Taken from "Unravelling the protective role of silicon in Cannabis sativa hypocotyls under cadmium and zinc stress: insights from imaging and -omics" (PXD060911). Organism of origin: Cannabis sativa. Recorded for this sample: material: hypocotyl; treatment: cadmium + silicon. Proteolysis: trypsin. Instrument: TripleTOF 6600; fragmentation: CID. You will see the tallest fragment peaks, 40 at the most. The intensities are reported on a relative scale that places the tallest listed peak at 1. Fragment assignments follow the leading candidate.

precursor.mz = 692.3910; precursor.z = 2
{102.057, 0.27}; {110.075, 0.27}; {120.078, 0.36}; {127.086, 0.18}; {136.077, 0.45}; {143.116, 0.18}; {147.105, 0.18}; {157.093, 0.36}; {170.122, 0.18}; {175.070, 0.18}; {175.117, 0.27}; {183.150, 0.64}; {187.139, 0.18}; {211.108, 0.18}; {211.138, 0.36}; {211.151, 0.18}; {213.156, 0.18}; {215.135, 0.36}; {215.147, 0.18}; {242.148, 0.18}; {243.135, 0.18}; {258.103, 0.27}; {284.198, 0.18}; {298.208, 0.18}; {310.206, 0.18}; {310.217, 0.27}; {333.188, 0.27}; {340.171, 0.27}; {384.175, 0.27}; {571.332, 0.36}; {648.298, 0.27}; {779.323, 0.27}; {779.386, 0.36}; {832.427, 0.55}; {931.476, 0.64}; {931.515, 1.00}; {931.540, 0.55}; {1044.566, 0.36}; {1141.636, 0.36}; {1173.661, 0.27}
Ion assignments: 333.19 (y2), 832.43 (y6), 931.52 (y7), 1141.64 (y9), 571.33 (y9 2+), 243.14 (b2), 102.06 (a1), 215.14 (a2), 284.20 (int. VLA)
Leading candidate: EIPIVLAEWWK (0.90)
PTMs: none; Calculated monoisotopic mass: 1382.7598 Da; Precursor error: +5.5 ppm; Explained intensity: 28%; Bond coverage: 4 of 10; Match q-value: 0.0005; Protein's organism: Cannabis sativa; Precursor neutral mass: 1382.767 Da